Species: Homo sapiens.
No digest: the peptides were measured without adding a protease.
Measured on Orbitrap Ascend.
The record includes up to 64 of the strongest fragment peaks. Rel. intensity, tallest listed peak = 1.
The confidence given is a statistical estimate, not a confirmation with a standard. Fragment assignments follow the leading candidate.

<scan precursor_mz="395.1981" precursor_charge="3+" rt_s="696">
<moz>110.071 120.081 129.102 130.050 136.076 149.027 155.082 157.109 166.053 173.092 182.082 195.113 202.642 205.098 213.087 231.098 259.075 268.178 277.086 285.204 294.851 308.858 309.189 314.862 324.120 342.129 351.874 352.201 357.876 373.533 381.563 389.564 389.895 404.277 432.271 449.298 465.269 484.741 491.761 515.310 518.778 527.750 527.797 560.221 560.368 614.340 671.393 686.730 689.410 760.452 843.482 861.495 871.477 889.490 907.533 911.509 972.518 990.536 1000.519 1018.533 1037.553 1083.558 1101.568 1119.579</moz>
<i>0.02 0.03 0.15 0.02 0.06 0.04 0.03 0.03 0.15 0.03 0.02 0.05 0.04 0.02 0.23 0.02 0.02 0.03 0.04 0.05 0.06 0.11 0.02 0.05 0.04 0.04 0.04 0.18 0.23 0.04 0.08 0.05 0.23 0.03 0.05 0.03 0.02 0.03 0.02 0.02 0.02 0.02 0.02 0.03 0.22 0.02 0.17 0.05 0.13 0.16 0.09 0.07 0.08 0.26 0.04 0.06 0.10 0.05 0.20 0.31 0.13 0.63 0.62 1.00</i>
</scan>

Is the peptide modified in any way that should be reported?
Yes, this peptide carries oxidation on M9.

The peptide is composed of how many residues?
The peptide is 9 residues long.

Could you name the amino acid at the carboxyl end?
Methionine, written M.

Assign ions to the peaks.
120.08 is imm(F) | 166.05 is y1 | 231.10 is y2-64 | 268.18 is b2-17 | 277.09 is y2-18 | 285.20 is b2 | 404.28 is a3 | 432.27 is b3 | 560.22 is y5-64 | 560.37 is b4 | 671.39 is b5-18 | 689.41 is b5 | 760.45 is b6 | 861.50 is a7 | 871.48 is b7-18 | 889.49 is b7 | 990.54 is a8 | 1000.52 is b8-18 | 1018.53 is b8

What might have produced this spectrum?
1) RKFKEAEEM(+15.99) (99%)

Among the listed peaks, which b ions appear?
b2, b3, b4, b5, b6, b7 and b8.

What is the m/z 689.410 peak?
The m/z 689.410 peak is b5, meaning the first 5 residues (RKFKE), charge 1+.

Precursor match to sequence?
Calculation gives m/z 395.1974, hence an error of +1.8 ppm.